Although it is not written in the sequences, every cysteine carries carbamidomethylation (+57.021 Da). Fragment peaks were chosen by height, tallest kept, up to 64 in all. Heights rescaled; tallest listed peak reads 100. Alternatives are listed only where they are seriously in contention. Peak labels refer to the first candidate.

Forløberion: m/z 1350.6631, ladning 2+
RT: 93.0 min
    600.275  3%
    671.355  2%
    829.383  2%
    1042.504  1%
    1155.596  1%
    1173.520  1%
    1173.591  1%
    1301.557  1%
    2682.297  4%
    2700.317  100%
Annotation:
mz,ion
600.275,y4
671.355,b6
829.383,y6
1042.504,b11-H2O
1173.591,b12
1301.557,y10
2700.317,prec
First choice: VSLELEGGSSTILLEEDVTQDFYR (60%) or another sequence or form (40%)

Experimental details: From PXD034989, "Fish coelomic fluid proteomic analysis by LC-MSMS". Enzymatic digestion was performed using trypsin. The spectra were recorded on timsTOF Pro.